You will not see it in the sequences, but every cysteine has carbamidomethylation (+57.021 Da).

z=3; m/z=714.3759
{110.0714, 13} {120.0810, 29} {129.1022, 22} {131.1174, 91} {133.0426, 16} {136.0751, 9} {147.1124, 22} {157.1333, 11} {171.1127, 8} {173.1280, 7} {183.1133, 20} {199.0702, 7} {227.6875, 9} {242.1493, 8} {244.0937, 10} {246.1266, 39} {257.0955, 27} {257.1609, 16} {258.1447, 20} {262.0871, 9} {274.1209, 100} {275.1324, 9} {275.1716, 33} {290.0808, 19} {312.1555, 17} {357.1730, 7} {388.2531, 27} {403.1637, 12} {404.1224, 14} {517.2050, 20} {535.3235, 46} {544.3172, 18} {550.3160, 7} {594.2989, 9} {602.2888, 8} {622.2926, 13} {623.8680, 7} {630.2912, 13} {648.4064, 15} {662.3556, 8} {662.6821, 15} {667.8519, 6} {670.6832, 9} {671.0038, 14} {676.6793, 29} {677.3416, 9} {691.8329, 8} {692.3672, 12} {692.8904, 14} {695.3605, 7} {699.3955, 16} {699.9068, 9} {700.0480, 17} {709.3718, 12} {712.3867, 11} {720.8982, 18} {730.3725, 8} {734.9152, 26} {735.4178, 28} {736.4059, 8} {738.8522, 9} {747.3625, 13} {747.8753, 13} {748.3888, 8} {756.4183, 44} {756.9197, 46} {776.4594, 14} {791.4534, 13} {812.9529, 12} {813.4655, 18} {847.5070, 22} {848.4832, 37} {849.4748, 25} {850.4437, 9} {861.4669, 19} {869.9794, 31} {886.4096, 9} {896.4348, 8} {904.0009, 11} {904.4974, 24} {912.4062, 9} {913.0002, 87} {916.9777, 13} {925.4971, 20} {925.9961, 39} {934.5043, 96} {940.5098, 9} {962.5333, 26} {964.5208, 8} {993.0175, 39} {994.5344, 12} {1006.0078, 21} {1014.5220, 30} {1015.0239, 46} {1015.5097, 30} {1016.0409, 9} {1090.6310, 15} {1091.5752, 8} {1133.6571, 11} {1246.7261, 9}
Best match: LCENIAGHLK(carb)DAQIFIQK
Estimated probability: 30%
Lower-ranked matches: LCENIAGHLK(carb)DAQLFIQK (10%); another sequence or form (60%)
I/L variants: identical fragment masses.
Annotated peaks (top candidate):
mz,ion
110.0714,immonium H
120.0810,immonium F
129.1022,y(1)-H2O
133.0426,immonium C(cam)
147.1124,y(1)
242.1493,int QI
244.0937,int EN
246.1266,a(2)
257.1609,y(2)-H2O
258.1447,y(2)-NH3
262.0871,int CE-CO
274.1209,b(2)
275.1716,y(2)
290.0808,int CE
357.1730,int ENI
388.2531,y(3)
403.1637,b(3)
404.1224,int CEN
517.2050,b(4)
535.3235,y(4)
623.8680,y(10)(2+)
630.2912,b(5)
648.4064,y(5)
676.6793,y(17)(3+)
712.3867,y(12)-NH3(2+)
720.8982,y(12)(2+)
738.8522,b(13)-NH3(2+)
747.3625,b(13)(2+)
756.4183,y(13)(2+)
756.9197,y(13)(2+) isotope
776.4594,y(6)
812.9529,y(14)(2+)
847.5070,y(7)
861.4669,y(15)-NH3(2+)
869.9794,y(15)(2+)
925.4971,y(16)-H2O(2+)
925.9961,y(16)-NH3(2+)
934.5043,y(16)(2+)
962.5333,y(8)
1006.0078,y(17)-NH3(2+)
1014.5220,y(17)(2+)
1015.0239,y(17)(2+) isotope
1246.7261,y(10)

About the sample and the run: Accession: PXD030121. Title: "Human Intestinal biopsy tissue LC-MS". The material is from Homo sapiens. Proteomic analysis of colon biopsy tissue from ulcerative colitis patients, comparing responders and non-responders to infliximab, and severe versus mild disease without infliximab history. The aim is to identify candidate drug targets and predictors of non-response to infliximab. Peptides were generated by digestion with trypsin. The measurements used Orbitrap Exploris 480 as the mass spectrometer and HCD for fragmentation.